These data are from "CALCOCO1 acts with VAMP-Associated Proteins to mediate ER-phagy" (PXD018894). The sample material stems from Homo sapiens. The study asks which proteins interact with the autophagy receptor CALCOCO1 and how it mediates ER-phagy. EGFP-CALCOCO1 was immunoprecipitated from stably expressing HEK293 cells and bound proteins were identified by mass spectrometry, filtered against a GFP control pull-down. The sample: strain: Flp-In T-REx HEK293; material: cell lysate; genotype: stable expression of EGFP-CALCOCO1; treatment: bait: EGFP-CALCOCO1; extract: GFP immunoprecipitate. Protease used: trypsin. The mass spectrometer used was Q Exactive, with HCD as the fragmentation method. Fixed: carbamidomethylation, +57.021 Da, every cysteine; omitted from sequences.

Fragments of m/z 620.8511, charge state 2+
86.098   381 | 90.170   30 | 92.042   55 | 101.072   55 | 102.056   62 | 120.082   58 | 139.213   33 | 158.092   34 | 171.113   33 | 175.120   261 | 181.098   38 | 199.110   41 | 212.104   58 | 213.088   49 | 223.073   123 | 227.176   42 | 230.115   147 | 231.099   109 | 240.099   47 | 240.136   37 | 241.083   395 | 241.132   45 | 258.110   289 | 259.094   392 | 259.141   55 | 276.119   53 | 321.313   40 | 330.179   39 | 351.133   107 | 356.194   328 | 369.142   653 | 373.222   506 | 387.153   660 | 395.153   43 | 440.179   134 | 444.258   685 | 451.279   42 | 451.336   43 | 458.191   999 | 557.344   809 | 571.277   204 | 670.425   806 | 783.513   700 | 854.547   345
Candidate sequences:
* [Formyl]-ETQALILAPTR (0.85)
* anything else (0.15)
Formula: C54H93N15O18
Bonds covered: 8 of 10
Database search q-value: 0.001
From protein: Eukaryotic initiation factor 4A-III (EIF4A3, P38919)
Location: 106-116
Protein's organism: Homo sapiens
Residues the ladder does not order: E1-T2, P9-T10
Peak assignments: imm. L/I at 86.098, imm. Q at 101.072, imm. E at 102.056, y1-NH3 at 158.092, internal PT-CO at 171.113, y1 at 175.120, internal PT-H2O at 181.098, internal PT at 199.110, internal TQ-H2O at 212.104, internal LI at 227.176, internal TQ at 230.115, a2 at 231.099, b2-H2O at 241.083, b2 at 259.094, y2-NH3 at 259.141, y3-NH3 at 356.194, b3-H2O at 369.142, y3 at 373.222, b3 at 387.153, b4-H2O at 440.179, y4 at 444.258, b4 at 458.191, y5 at 557.344, b5 at 571.277, y6 at 670.425, y7 at 783.513, y8 at 854.547